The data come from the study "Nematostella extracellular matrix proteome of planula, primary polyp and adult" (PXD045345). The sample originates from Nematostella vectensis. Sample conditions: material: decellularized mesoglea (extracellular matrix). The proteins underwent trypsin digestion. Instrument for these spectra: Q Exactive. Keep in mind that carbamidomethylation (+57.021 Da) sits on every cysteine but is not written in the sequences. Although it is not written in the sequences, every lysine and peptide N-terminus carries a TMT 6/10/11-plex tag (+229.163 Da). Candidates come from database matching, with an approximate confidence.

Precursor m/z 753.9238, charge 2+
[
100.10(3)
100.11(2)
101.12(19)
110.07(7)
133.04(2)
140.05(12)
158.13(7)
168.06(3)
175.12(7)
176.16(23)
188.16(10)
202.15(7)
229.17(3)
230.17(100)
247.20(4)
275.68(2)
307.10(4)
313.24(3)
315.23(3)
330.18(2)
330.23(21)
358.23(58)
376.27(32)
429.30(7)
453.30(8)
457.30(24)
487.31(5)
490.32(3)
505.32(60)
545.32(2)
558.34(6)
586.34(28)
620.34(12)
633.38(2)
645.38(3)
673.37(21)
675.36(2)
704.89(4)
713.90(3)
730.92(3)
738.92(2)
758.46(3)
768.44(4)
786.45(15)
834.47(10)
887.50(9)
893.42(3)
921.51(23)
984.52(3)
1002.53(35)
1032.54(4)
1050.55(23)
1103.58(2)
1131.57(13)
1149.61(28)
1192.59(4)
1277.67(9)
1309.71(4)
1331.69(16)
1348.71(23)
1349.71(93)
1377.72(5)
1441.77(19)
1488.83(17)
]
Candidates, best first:
#1 QVESLTDEK - very strong, 99%
Elemental formula: C59[13C]8H113N13[15N]2O23 | Error: -0.8 ppm | Bond coverage: 8 of 8 | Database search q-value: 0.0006 | Protein match: Uncharacterized protein (NEMVEDRAFT_v1g220404, A7T0F6) | Protein positions: 33-41 | Measured neutral mass: 1505.833 Da
Fragment matches:
- 230.17: whole tag
- 330.23: a1
- 358.23: b1
- 376.27: y1
- 429.30: a2
- 457.30: b2
- 487.31: y2-H2O
- 505.32: y2
- 558.34: a3
- 586.34: b3
- 620.34: y3
- 645.38: a4
- 673.37: b4
- 758.46: a5
- 768.44: b5-H2O
- 786.45: b5
- 834.47: y5
- 887.50: b6
- 921.51: y6
- 984.52: b7-H2O
- 1002.53: b7
- 1032.54: y7-H2O
- 1050.55: y7
- 1103.58: a8
- 1131.57: b8
- 1149.61: y8